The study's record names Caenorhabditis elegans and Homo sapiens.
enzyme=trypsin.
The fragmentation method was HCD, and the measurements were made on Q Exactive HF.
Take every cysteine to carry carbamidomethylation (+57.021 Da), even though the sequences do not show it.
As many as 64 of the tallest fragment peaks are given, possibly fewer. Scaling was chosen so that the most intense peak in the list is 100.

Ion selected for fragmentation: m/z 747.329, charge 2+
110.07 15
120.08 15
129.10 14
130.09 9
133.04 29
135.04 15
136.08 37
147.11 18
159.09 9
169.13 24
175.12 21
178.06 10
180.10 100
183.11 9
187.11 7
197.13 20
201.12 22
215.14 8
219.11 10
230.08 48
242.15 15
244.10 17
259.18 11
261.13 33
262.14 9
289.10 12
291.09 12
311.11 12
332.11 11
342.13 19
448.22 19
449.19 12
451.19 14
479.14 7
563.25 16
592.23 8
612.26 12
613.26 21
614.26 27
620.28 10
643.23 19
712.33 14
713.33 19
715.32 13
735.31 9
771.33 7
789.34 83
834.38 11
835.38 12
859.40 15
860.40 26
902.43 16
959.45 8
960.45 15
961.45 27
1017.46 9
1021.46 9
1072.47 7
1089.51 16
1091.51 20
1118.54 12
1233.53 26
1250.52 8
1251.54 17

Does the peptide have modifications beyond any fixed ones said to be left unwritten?
Yes, namely oxidation on M2.

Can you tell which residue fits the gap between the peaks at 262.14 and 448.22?
Observed 186.08, residue mass 186.08, matched to tryptophan (W).

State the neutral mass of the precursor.
1492.643 Da, i.e. (m/z − 1.00728) × 2.

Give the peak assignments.
m/z 129.10: y1-H2O
m/z 130.09: y1-NH3
m/z 147.11: y1
m/z 159.09: Imm-W
m/z 197.13: b2-CH4SO
m/z 261.13: b2
m/z 262.14: y2
m/z 332.11: SED internal
m/z 342.13: PED internal
m/z 448.22: y3
m/z 479.14: M[+15.9949]SED internal
m/z 563.25: y4
m/z 592.23: b5
m/z 643.23: PEDWD internal
m/z 771.33: y6-H2O
m/z 789.34: y6
m/z 902.43: y7
m/z 1017.46: y8
m/z 1233.53: y10

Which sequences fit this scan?
LM[+15.9949]SEDIPEDWDK
Probability correct: 99%

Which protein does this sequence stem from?
Protein disulfide-isomerase 2 (pdi-2, Q17770, Caenorhabditis elegans), residues 351 to 362.

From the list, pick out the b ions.
b2 and b5.